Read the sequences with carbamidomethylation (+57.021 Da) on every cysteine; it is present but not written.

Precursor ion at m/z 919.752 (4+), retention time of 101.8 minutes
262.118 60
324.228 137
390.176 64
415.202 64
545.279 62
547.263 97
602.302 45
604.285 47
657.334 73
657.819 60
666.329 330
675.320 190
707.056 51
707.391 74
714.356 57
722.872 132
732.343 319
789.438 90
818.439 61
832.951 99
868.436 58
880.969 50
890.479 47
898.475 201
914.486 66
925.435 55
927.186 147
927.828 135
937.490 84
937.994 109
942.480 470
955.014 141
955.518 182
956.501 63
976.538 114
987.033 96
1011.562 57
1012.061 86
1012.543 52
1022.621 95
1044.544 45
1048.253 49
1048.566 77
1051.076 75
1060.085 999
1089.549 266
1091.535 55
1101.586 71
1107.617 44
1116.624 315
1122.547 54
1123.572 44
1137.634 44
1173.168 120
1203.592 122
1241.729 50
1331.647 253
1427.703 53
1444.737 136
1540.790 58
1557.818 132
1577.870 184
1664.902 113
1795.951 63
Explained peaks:
mz,ion
262.12,internal FN
324.23,internal ILP
390.18,internal FNQ
415.20,b8++
545.28,b10++
547.26,b4
602.30,b11++
604.29,b5
657.82,b12-NH3++
666.33,b12++
675.32,b6
707.06,y18+++
707.39,y18+++ isotope
714.36,b13-NH3++
722.87,b13++
732.34,b7
789.44,y13++
832.95,y14++
898.48,y15++
914.49,a9
942.48,b9
955.01,y16++
955.52,y16++ isotope
1011.56,y17++
1012.06,y17++ isotope
1022.62,y8
1051.08,y18-H2O++
1060.09,y18++
1089.55,b10
1107.62,y19-H2O++
1116.62,y19++
1137.63,y9
1173.17,y20++
1203.59,b11
1331.65,b12
1427.70,b13-NH3
1444.74,b13
1540.79,b14-NH3
1557.82,b14
1577.87,y13
1664.90,y14
1795.95,y15
Potential peptides:
* (+43.01)-AREFGAGPLFNQILPLLMSPTLEDQERHLLVK - 99%
Modified residues: carbamylation on the N-terminus
Chemical formula: C166H267N45O47S
Calculated monoisotopic mass: 3674.9607 Da
Matched intensity: 80%
From protein: Splicing factor 3B subunit 1 (SF3B1, O75533)
Organism: Homo sapiens
Measured neutral mass: 3674.979 Da

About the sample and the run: The biological material was derived from Homo sapiens. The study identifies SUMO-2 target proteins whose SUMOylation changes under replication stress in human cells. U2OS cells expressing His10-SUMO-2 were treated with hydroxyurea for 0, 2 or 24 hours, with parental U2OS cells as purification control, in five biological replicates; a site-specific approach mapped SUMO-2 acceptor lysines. Proteins were digested with trypsin. These are HCD spectra.